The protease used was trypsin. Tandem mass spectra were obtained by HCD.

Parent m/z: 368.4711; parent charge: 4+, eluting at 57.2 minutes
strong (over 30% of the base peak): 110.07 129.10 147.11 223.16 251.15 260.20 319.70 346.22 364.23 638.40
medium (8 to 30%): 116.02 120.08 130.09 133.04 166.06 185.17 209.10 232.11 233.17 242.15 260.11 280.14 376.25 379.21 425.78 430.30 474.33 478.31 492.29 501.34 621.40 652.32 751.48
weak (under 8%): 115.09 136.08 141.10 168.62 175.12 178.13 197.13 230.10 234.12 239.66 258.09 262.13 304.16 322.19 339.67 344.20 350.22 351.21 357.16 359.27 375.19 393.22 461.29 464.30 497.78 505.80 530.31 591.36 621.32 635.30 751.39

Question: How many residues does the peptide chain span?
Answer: Residues: 13.

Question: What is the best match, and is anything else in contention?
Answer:
1. HLLPC(cam)VIHAAVLK - confident, 99%

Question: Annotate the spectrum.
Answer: {"imm H": 110.07, "y1-18": 129.10, "y1-17": 130.09, "imm C(cam)": 133.04, "y1": 147.11, "int HA": 209.10, "a2": 223.16, "int PC(cam)-28": 230.10, "int C(cam)V-28": 232.11, "int AAV": 242.15, "b2": 251.15, "int PC(cam)": 258.09, "int C(cam)V": 260.11, "y2": 260.20, "int HAA": 280.14, "y6^2": 319.70, "int IHA": 322.19, "b3-18": 346.22, "int VIH": 350.22, "int PC(cam)V": 357.16, "y3": 359.27, "b3": 364.23, "y7^2": 376.25, "int HAAV": 379.21, "int IHAA": 393.22, "y8^2": 425.78, "y4": 430.30, "b4": 461.29, "y5": 501.34, "y9^2": 505.80, "b5": 621.32, "y6": 638.40, "y7": 751.48}

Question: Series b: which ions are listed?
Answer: b2, b3, b4 and b5.